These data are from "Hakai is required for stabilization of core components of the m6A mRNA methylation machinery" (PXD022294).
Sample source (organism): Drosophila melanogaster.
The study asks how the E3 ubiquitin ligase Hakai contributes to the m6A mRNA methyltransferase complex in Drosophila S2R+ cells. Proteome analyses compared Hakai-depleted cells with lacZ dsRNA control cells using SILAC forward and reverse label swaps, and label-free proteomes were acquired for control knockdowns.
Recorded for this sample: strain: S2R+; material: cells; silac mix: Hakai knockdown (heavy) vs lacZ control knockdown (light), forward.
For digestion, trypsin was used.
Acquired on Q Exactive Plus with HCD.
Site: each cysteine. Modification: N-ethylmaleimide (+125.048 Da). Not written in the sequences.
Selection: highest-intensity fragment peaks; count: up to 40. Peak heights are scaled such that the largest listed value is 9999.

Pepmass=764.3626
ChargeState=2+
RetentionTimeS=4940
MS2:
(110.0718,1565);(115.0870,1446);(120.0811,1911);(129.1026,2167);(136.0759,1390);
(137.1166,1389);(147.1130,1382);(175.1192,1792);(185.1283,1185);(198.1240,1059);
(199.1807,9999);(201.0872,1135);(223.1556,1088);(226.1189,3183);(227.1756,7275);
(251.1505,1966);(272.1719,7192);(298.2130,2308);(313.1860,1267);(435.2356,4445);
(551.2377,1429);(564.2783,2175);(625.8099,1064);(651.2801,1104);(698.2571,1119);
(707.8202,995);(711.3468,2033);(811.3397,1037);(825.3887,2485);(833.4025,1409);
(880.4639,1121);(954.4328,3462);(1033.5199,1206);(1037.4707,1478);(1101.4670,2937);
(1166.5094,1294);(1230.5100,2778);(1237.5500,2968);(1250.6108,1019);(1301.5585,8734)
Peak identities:
- 175.12: y1 +R
- 272.17: y2 +P
- 435.24: y3 +Y
- 564.28: y4 +E
- 711.35: y5 +F
- 825.39: y6 +N
- 954.43: y7 +E
- 1101.47: y8 +M(+15.99)
- 551.24: y8(2+)
- 1230.51: y9 +E
- 1301.56: y10 +A
- 651.28: y10(2+)
- 707.82: y11(2+) +L
- 227.18: b2 +IL
- 298.21: b3 +A
- 1037.47: y8-CH4SO
- 1166.51: y9-CH4SO
- 1237.55: y10-CH4SO
- 199.18: a2
- 185.13: internal-LA
- 201.09: internal-AE
- 120.08: imm. F
- 136.08: imm. Y
Peptide matches:
- ILAEM(+15.99)ENFEYPR [almost certain]
Mods: oxidation on M5; Theoretical neutral mass: 1526.7075 Da; Mass error: +2.0 ppm; Explained intensity: 75%; Backbone bonds with an ion: 11 of 11; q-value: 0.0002; Protein match: LD35051p (Dmel\CG31637, Q9VMC3); Residues: 155-166; Taxon: Drosophila melanogaster; Measured neutral mass: 1526.711 Da; Residues whose order the peaks leave open: none